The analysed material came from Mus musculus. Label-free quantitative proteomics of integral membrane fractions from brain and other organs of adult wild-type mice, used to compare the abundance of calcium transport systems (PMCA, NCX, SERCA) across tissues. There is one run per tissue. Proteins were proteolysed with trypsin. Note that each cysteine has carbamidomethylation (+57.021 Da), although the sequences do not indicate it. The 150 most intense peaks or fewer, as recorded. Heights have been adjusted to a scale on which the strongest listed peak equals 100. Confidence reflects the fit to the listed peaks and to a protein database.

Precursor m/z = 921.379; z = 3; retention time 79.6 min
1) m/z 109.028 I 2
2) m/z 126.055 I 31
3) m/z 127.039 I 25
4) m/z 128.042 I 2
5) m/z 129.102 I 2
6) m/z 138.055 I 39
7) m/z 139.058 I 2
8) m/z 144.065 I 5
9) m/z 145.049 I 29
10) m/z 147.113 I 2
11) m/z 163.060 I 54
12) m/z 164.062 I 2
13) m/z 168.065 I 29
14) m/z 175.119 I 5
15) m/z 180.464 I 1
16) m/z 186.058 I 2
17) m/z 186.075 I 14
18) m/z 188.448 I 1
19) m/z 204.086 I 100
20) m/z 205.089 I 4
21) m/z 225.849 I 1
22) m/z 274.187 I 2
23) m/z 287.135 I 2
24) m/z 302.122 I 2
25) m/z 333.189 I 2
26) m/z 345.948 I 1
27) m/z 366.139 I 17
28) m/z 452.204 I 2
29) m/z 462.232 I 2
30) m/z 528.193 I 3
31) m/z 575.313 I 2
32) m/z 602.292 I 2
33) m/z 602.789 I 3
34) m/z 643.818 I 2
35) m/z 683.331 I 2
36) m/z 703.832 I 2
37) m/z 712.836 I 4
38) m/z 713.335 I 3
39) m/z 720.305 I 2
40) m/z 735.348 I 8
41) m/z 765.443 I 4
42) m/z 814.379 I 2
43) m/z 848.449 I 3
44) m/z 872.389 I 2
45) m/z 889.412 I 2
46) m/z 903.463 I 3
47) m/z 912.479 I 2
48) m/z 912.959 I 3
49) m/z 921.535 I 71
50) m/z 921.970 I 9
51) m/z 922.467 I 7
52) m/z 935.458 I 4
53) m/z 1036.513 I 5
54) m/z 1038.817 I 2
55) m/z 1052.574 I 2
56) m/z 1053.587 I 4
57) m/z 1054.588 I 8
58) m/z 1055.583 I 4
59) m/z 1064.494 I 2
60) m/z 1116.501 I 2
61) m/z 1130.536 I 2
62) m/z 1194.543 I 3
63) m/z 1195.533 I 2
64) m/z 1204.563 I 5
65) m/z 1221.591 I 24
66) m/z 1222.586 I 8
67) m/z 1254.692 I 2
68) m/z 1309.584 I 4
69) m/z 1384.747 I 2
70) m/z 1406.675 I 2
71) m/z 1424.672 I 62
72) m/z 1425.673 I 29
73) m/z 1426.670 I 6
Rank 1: AN(+1540.53)TSICLEWK (90%)
PTMs: an N-glycan of composition HexNAc2Hex7 on N2 | Elemental formula: C111H180N16O62S | Calculated mass: 2761.1145 Da | Matched intensity: 55% | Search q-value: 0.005 | Measured neutral mass: 2761.115 Da | Residues whose order the peaks leave open: A1-N2
Fragment ions:
204.086	oxonium HexNAc
1424.672	Y1+
138.055	oxonium HexNAc fragment
168.065	oxonium HexNAc-2H2O
1425.673	Y1+ M+1
1221.591	Y0+
366.139	oxonium HexHexNAc
186.075	oxonium HexNAc-H2O
735.348	y5+
1222.586	Y0+ M+1
1426.670	Y1+ M+2
1036.513	y8+
144.065	oxonium HexNAc fragment
205.089	oxonium HexNAc M+1
712.836	Y1++
935.458	y7+
848.449	y6+
528.193	oxonium Hex2HexNAc
713.335	Y1++ M+1
333.189	y2+
129.102	y1-H2O+
147.113	y1+
872.389	b8-NH3+
139.058	oxonium HexNAc fragment M+1
889.412	b8+
462.232	y3+
575.313	y4+
287.135	b3+
814.379	Y2++